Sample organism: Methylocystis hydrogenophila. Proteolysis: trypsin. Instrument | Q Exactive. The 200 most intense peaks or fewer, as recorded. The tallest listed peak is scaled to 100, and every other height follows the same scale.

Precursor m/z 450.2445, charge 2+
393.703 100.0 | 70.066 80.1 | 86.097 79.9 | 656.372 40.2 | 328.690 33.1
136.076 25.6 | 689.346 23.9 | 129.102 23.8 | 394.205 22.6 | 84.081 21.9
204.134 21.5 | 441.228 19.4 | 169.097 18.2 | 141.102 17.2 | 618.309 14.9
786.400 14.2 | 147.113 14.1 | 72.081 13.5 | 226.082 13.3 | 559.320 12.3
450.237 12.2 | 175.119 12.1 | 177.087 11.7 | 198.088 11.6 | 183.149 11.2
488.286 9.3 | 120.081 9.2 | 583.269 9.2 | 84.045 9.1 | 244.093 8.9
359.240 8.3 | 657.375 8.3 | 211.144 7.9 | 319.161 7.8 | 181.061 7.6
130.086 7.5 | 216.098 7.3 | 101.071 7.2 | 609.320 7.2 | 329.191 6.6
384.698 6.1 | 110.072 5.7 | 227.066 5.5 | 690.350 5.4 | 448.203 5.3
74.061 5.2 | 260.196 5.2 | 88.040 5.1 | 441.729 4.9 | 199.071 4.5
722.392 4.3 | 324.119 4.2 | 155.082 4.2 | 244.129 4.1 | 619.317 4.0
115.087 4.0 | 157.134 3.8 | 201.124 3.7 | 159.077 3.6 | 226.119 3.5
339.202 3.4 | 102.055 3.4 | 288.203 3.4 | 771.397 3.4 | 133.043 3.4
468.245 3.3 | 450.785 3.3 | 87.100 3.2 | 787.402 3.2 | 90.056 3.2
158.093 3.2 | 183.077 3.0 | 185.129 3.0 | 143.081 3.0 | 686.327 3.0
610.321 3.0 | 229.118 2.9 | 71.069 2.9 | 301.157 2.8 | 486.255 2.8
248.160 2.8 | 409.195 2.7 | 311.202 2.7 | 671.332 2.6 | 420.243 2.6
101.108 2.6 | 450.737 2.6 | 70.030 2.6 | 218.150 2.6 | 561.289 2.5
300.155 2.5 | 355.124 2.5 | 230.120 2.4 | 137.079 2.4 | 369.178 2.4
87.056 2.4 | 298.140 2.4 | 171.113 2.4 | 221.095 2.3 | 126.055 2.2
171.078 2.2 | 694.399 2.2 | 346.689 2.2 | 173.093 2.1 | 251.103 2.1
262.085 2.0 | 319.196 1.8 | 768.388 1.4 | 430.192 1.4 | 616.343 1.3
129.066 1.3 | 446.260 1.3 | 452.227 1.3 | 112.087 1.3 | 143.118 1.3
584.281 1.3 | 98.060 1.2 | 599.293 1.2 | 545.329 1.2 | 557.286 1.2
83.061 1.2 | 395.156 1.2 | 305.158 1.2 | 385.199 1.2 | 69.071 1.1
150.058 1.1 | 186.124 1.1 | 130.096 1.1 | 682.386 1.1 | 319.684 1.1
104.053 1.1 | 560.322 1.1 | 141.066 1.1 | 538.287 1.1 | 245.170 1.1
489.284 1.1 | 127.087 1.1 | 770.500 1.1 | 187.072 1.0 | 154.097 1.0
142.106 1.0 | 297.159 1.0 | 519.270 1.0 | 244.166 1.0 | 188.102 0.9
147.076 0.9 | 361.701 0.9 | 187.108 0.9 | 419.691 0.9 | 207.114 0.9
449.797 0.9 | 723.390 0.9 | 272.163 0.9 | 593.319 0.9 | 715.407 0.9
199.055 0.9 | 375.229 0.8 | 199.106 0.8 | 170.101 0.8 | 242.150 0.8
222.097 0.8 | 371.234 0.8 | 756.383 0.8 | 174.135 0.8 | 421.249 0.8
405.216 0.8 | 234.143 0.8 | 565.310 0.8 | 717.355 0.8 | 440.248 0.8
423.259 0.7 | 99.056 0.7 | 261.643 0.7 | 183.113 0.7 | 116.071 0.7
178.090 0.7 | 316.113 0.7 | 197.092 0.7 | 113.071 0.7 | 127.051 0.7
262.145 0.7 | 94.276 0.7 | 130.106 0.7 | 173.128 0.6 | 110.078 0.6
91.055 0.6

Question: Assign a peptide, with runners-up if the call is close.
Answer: IPAGIEDGK
Estimated confidence: very strong, 99%

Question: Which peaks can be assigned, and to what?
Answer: 147.11 y1 | 204.13 y2 | 319.16 y3 | 448.20 y4 | 561.29 y5 | 618.31 y6 | 689.35 y7 | 786.40 y8 | 393.70 y8++ | 211.14 b2 | 339.20 b4 | 129.10 y1-H2O | 130.09 y1-NH3 | 186.12 y2-H2O | 187.11 y2-NH3 | 430.19 y4-H2O | 671.33 y7-H2O | 768.39 y8-H2O | 384.70 y8-H2O++ | 183.15 a2 | 101.07 int AG-CO | 129.07 int AG | 141.10 int PA-CO | 143.12 int GI-CO | 169.10 int PA | 171.11 int GI | 226.12 int PAG | 242.15 int AGI | 300.16 int GIE | 468.25 int PAGIE | 583.27 int PAGIED | 70.07 imm P | 84.05 imm E-H2O | 84.08 imm K-NH3 | 86.10 imm L/I | 88.04 imm D | 101.11 imm K | 102.06 imm E | 71.07 imm P M+1 | 87.10 imm L/I M+1 | 130.11 y1-H2O M+1 | 142.11 int PA-CO M+1 | 170.10 int PA M+1 | 385.20 y8-H2O++ M+1 | 394.21 y8++ M+1 | 619.32 y6 M+1 | 690.35 y7 M+1 | 787.40 y8 M+1

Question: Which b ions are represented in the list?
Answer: b2 and b4.

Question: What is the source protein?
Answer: J domain-containing protein (F7D13_11130, A0ABX6EKF7, Methylocystis rosea), residues 191 to 199 (not unique: other genes encoding it, 1).